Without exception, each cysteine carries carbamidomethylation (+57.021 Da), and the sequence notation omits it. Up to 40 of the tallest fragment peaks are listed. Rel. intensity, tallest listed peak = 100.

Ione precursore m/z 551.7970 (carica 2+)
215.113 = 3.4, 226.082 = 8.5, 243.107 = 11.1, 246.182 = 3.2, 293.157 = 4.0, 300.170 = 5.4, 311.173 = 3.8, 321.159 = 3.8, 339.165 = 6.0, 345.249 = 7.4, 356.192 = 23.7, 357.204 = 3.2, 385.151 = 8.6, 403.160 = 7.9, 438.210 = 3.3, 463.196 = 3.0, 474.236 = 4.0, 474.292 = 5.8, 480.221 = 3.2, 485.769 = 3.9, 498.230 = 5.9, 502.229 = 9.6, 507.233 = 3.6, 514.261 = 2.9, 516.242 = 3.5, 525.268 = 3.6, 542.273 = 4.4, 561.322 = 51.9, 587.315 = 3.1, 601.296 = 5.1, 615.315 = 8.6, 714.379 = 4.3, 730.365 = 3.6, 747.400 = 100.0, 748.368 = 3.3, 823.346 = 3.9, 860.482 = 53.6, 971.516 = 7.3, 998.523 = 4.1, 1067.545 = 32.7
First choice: NQLWSEVVK - 99%
PTMs: none
Formula: C50H79N13O15
Calculated monoisotopic mass: 1101.5819 Da
Share of listed intensity explained: 75%
Cleavages seen: 6 of 8
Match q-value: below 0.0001
Measured neutral mass: 1101.579 Da
Peak assignments: 747.400 y6, 860.482 y7, 561.322 y5, 356.192 b3, 243.107 b2, 502.229 int(WSEV), 385.151 int(WSE-H2O), 226.082 b2-NH3, 403.160 int(WSE), 345.249 y3, 971.516 y8-NH3, 339.165 b3-NH3, 474.292 y4, 300.170 int(LW), 542.273 b4, 485.769 y8-H2O^2+, 730.365 y6-NH3, 516.242 int(LWSE), 215.113 a2, 246.182 y2

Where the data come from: Sample origin: Saccharomyces cerevisiae. Experimental condition: strain: BY4741; material: isolated vacuoles; genotype: vps35 deletion; time: stationary phase. Digestion enzyme: trypsin. Data were collected on timsTOF Pro.